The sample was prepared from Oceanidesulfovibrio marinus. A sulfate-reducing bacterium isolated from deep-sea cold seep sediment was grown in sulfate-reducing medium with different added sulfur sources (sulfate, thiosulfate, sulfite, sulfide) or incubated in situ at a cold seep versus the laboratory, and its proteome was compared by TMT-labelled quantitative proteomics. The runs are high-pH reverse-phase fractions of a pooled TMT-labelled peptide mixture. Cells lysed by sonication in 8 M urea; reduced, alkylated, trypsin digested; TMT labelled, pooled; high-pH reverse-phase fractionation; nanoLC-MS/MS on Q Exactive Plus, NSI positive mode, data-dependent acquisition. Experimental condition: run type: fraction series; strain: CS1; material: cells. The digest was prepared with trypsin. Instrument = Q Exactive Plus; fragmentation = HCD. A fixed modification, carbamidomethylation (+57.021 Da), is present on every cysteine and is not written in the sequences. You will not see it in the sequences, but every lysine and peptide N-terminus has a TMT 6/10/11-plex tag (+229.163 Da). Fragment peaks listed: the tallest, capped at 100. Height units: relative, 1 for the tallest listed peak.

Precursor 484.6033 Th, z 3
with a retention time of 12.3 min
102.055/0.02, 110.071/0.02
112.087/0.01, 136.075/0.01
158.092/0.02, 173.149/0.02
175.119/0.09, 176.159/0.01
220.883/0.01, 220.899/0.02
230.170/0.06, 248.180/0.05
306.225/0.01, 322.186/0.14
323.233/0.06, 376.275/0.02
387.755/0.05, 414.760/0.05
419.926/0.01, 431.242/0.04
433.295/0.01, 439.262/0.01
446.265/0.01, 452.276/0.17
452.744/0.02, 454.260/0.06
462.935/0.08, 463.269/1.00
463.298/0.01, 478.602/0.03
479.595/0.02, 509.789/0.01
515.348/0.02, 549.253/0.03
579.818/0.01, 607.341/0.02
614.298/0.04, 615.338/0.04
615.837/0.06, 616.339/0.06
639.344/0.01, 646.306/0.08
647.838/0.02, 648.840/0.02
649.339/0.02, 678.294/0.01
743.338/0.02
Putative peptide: GM[+15.9949]DEELKR
Chance of being right: 0.99
Alternatives: n/a
Mods: oxidation on M2
Molecular formula: C55[13C]8H108N14[15N]2O20S
Calculated monoisotopic mass: 1450.7856 Da
Precursor mass error: +1.7 ppm
Intensity explained: 63%
Source protein: Serine--tRNA ligase (serS, A0A6P1ZL60)
Organism: Oceanidesulfovibrio marinus
Neutral mass: 1450.788 Da
Stretches of unproven order: G1-M2, L6-K7
Assignments:
y1+: 175.12
y3++: 323.23
y4++: 387.76
y5++: 452.28
y6++: 509.79
b3+: 549.25
b4+: 678.29
b7++: 639.34
y1-NH3+: 158.09
y2-NH3+: 515.35
b4-CH4SO+: 614.30
b5-CH4SO+: 743.34
parent-CH4SO+++: 463.27
parent-H2O+++: 478.60
immonium E: 102.06
immonium R-NH3: 112.09
intact tag: 230.17